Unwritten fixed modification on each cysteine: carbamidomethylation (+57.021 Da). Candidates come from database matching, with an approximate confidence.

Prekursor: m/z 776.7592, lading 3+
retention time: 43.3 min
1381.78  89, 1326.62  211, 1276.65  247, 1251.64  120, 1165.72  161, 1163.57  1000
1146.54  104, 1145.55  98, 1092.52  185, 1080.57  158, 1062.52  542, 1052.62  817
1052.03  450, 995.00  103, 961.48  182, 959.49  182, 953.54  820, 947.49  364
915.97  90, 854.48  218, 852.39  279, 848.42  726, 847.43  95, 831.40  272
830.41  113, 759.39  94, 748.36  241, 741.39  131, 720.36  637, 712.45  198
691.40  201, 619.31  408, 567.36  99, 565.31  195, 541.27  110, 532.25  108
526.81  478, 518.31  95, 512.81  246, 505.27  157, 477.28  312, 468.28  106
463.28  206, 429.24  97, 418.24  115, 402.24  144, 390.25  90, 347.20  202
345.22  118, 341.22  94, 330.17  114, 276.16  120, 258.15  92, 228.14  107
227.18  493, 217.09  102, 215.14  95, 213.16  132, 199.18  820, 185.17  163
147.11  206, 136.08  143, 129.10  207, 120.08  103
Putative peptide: LPEKVTEGVVITDVQTNSAAEK (very high, 99%)
Calculated mass: 2327.2220 Da | Error: +14.5 ppm | Cleavages seen: 15 of 21 | Precursor neutral mass: 2327.256 Da
Ions assigned: y1 +K = 147.11, y2 +E = 276.16, y3 +A = 347.20, y4 +A = 418.24, y5 +S = 505.27, y6 +N = 619.31, y7 +T = 720.36, y8 +Q = 848.42, y9 +V = 947.49, y10 +D = 1062.52, y11 +T = 1163.57, y12 +I = 1276.65, b5 = 567.36, b8 +TEG = 854.48, b9 +V = 953.54, b9++ = 477.28, b10 +V = 1052.62, b10++ = 526.81, b13 +ITD = 1381.78, b13++ = 691.40, y1-H2O = 129.10, y2-H2O = 258.15, y3-NH3 = 330.17, y8-H2O = 830.41, y8-NH3 = 831.40, y11-H2O = 1145.55, y11-NH3 = 1146.54, b9-H2O++ = 468.28, internal VI-CO = 185.17, internal VI = 213.16, internal IT = 215.14, internal TD = 217.09, internal VQ = 228.14, internal VITD = 429.24
Further peaks fit a co-eluting peptide: ILYAMNVEGNTAEK [z=2] - b2 = 227.18, b3 = 390.25, y7 = 748.36, y8 = 847.43, y9 = 961.48, y10 = 1092.52, y12 = 1326.62

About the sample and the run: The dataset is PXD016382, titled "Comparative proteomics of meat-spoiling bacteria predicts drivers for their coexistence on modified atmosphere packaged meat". Experimental condition: material: bacterial cells; medium: meat simulation medium; time: exponential growth phase. Digestion protease: trypsin. Precursors were fragmented using HCD; instrument: Q Exactive HF-X.